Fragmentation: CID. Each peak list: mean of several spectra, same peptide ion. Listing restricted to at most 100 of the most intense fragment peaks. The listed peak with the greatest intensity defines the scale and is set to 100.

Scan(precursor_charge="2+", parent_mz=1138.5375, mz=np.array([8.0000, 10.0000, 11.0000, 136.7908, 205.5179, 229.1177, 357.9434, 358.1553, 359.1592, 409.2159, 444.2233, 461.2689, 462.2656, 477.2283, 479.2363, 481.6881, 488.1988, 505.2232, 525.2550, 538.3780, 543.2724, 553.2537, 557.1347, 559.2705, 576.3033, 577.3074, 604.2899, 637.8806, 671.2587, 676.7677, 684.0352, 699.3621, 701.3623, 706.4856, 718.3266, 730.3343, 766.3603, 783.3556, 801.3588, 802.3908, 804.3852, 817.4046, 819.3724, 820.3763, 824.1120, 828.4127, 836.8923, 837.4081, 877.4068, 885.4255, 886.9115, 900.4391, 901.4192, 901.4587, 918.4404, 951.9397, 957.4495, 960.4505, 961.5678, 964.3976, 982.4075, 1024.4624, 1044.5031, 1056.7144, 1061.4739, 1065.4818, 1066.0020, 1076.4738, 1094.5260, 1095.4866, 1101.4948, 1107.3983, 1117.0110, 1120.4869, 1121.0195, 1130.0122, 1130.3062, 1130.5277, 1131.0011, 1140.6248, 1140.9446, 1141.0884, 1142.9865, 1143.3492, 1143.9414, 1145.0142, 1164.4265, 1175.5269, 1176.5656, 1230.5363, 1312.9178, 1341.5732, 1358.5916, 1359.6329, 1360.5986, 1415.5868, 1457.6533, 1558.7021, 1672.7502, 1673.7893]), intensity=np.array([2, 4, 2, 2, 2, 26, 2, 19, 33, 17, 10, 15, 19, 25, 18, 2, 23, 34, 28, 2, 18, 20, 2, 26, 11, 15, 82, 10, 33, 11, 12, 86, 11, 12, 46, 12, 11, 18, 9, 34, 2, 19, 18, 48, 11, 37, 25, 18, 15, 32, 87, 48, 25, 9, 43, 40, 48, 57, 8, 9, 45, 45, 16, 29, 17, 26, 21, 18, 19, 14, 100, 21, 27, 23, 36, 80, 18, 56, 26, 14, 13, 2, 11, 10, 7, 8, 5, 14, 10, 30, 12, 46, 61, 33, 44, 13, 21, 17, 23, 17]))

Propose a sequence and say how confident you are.
DLEFVNTVQEGSEETHSQVK (0.99)

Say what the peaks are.
y4 = 461.2689, y6 = 699.3621, y7 = 828.4127, y8 = 957.4495, y9 = 1044.5031, y10 = 1101.4948, y11 = 1230.5363, y12 = 1358.5916, y13 = 1457.6533, y14 = 1558.7021, y15 = 1672.7502, y15++ = 836.8923, y18++ = 1024.4624, b2 = 229.1177, b3 = 358.1553, b4 = 505.2232, b5 = 604.2899, b6 = 718.3266, b7 = 819.3724, b8 = 918.4404, b10 = 1175.5269, b19++ = 1065.4818, y12-NH3 = 1341.5732, y16-H2O++ = 877.4068, b7-H2O = 801.3588, b8-H2O = 900.4391, b8-NH3 = 901.4192, a4 = 477.2283, precursor-NH3++ = 1130.0122, y15++ iso1 = 837.4081, precursor-NH3++ iso1 = 1130.5277

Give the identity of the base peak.
m/z 1101.4948: y10, the last 10 residues (GSEETHSQVK), charge 1+.